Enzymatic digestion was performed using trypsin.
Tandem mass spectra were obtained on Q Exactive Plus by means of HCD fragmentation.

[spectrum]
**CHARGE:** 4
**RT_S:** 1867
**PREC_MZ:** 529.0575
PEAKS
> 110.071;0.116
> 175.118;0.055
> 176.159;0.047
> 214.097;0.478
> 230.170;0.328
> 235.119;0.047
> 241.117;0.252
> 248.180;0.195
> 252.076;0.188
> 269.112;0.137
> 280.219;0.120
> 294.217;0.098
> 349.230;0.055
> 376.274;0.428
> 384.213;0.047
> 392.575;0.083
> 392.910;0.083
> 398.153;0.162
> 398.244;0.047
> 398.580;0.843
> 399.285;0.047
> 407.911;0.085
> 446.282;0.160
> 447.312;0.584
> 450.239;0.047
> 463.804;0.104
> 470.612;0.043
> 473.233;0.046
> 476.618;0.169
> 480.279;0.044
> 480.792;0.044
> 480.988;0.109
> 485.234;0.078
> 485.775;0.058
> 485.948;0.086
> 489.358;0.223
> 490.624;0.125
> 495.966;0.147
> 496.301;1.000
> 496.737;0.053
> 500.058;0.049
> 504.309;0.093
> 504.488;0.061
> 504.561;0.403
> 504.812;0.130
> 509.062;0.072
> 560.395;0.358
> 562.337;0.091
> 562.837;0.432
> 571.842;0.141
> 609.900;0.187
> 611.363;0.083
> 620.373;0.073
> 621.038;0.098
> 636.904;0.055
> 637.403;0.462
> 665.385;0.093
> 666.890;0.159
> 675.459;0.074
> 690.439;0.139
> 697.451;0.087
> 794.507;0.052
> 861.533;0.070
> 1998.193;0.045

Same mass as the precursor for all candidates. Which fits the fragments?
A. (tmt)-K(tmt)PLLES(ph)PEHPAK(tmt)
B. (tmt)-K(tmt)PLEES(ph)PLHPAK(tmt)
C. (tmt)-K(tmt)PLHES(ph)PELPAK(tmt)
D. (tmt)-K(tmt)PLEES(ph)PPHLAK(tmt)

D.

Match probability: 0.99
Assigned peaks:
376.274 → y1
447.312 → y2
560.395 → y3
697.451 → y4
349.230 → y4²⁺
794.507 → y5
446.282 → y6²⁺
294.217 → b1²⁺
399.285 → b3²⁺
463.804 → b4²⁺
480.792 → y7-H3PO4²⁺
562.837 → b6-H3PO4²⁺
611.363 → b7-H3PO4²⁺
504.561 → precursor-H3PO4⁴⁺
110.071 → Imm-H
230.170 → intact tag
504.812 → precursor-H3PO4⁴⁺ 13C